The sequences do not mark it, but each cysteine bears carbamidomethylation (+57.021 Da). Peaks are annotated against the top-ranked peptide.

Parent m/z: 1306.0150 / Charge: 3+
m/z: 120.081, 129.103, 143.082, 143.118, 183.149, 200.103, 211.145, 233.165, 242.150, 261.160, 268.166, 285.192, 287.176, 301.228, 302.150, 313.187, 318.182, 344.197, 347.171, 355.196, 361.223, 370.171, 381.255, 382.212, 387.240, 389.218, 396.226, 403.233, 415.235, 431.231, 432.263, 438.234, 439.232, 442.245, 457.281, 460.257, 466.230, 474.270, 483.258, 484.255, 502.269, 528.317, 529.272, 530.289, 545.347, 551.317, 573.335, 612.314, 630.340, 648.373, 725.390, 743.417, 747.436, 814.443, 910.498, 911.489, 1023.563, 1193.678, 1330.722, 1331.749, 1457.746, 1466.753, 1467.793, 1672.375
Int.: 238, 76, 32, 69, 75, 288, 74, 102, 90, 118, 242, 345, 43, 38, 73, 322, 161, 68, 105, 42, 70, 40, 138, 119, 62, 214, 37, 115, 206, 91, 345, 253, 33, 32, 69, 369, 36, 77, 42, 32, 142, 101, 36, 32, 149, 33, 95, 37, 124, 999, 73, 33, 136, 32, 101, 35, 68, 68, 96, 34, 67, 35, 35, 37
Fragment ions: immonium F (120.081) | y1-18 (129.103) | b2 (143.082) | internal PL-28 (183.149) | b3 (200.103) | internal PL (211.145) | internal LF-28 (233.165) | internal AGL (242.150) | internal LF (261.160) | internal PLG (268.166) | a4 (285.192) | b4 (313.187) | internal GLF (318.182) | internal AGLF (389.218) | internal PLGY (431.231) | a5 (432.263) | y4 (438.234) | b5-18 (442.245) | b5 (460.257) | internal PLGYA (502.269) | a6 (545.347) | y5 (551.317) | b6 (573.335) | y6 (648.373) | b8-18 (743.417) | y7 (747.436) | b9-18 (814.443) | y8 (910.498) | y17-18(2+) (911.489) | y11 (1193.678) | y29(2+) (1457.746) | y13 (1467.793) | y34(2+) (1672.375)
Peptide: AAGLFISTAGLGGGQ[Deamidated]ESTAIAAMSTLAHHGIIYVPLGYAK, probability 0.60 or AAGLFISTAGLGGGQESTAIAAMSTLAHHGIIYVPLGYAK with an M+1 precursor, probability 0.10
A deamidated peptide is hard to tell from a heavier isotope of the unmodified one.

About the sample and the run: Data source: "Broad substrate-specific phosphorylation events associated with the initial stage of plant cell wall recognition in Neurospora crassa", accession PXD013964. Organism(s): Neurospora crassa. Sample conditions: strain: FGSC 2489; genotype: wild type; medium: Vogel's salts, pre-grown on 2% sucrose; treatment: D-galacturonic acid + L-rhamnose; dose: 1 mM each; time: 2 minute. Digestion enzyme: trypsin. The instrument used was Q Exactive.